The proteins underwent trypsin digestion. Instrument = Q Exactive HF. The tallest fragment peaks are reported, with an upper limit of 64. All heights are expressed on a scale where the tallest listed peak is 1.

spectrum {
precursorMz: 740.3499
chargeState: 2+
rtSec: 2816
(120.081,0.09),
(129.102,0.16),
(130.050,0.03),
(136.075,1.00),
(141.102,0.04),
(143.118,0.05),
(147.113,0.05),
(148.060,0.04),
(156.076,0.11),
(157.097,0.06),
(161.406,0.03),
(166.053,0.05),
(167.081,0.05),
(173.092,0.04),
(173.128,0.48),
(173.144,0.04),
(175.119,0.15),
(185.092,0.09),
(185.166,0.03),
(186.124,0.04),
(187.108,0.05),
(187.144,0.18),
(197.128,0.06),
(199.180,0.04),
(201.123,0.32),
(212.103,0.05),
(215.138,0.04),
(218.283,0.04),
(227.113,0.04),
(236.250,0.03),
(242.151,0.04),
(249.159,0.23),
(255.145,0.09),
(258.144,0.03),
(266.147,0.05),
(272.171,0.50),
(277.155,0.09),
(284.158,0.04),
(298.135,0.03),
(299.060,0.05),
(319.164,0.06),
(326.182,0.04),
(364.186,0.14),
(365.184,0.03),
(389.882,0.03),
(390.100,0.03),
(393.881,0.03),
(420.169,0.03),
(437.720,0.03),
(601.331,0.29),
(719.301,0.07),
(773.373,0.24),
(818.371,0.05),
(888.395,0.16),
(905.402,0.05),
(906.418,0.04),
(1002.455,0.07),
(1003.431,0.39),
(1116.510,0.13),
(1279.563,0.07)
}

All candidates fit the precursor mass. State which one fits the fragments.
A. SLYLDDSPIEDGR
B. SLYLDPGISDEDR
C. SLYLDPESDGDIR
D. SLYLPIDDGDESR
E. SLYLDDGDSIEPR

Best fit: E

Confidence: 99%
Identified fragments: 136.08 immonium Y; 272.17 y2; 173.13 a2; 1003.43 y9; 201.12 b2; 601.33 y5; 773.37 y7; 249.16 internal-LY-CO; 888.40 y8; 175.12 y1; 364.19 b3; 1116.51 y10; 277.16 internal-LY; 255.15 y2-NH3; 1279.56 y11